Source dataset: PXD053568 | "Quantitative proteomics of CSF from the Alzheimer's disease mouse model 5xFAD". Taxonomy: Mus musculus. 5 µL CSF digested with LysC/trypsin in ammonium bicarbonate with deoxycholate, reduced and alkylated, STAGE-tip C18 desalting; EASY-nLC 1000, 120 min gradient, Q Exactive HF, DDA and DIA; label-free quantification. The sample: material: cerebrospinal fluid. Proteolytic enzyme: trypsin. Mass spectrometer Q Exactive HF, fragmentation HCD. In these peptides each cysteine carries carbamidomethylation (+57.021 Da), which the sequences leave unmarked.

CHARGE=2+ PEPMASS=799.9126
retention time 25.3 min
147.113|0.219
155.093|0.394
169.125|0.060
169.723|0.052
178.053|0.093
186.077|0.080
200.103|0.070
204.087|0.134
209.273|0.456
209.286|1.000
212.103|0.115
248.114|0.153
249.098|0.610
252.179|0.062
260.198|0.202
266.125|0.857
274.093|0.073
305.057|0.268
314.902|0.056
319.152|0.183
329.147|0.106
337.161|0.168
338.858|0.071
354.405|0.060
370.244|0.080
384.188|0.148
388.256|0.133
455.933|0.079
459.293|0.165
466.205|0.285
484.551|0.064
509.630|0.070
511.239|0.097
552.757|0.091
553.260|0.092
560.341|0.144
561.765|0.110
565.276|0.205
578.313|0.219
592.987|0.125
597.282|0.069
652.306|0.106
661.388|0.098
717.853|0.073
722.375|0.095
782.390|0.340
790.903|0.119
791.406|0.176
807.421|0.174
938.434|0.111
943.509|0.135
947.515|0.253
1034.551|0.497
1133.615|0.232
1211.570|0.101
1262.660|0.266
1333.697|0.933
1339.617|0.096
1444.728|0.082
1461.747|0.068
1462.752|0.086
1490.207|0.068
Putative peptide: HQAEVSGTQTTAQLK (confidence 99%)
Modified residues: none; Chemical formula: C66H111N21O25; Theoretical neutral mass: 1597.8060 Da; Precursor error: +2.9 ppm; Bond coverage: 12 of 14; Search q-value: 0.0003; Precursor neutral mass: 1597.811 Da; Residues the ladder does not order: G7-Q9
Labelled peaks: 147.113 [y1] | 200.103 [int QA] | 248.114 [b2-H2O] | 249.098 [b2-NH3] | 260.198 [y2] | 266.125 [b2] | 319.152 [b3-H2O] | 329.147 [int QAE] | 337.161 [b3] | 370.244 [y3-H2O] | 388.256 [y3] | 459.293 [y4] | 466.205 [b4] | 511.239 [b10-H2O²⁺] | 560.341 [y5] | 561.765 [b11-H2O²⁺] | 565.276 [b5] | 597.282 [b12-H2O²⁺] | 652.306 [b6] | 661.388 [y6] | 717.853 [b14-H2O²⁺] | 722.375 [y14-H2O²⁺] | 790.903 [precursor-H2O²⁺] | 791.406 [precursor-H2O²⁺ iso1] | 938.434 [b9] | 947.515 [y9] | 1034.551 [y10] | 1133.615 [y11] | 1211.570 [b12] | 1262.660 [y12] | 1333.697 [y13] | 1339.617 [b13] | 1444.728 [y14-NH3] | 1461.747 [y14] | 1462.752 [y14 iso1]